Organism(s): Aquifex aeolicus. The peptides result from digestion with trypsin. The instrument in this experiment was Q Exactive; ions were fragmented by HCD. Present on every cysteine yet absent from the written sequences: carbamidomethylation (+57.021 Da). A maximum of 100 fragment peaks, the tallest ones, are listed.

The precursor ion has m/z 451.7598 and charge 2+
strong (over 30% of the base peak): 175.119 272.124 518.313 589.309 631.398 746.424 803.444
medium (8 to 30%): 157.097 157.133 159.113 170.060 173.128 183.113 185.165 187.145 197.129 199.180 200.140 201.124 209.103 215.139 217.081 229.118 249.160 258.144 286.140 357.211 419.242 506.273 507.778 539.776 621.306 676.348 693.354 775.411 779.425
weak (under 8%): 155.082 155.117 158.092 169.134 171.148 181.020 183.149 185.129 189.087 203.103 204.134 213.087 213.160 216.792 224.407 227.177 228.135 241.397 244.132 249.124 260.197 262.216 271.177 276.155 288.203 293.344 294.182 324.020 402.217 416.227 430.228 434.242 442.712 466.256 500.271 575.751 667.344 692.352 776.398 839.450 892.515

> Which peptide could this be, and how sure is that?
VGDIVMIR
Est. probability: 0.99
Other candidates: none

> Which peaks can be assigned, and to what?
175.119 (y1) | 288.203 (y2) | 419.242 (y3) | 518.313 (y4) | 631.398 (y5) | 746.424 (y6) | 803.444 (y7) | 157.097 (b2) | 272.124 (b3) | 158.092 (y1-NH3) | 271.177 (y2-NH3) | 402.217 (y3-NH3) | 244.132 (a3) | 185.165 (internal-IV-CO) | 201.124 (internal-DI-CO) | 213.160 (internal-IV) | 229.118 (internal-DI) | 286.140 (internal-GDI)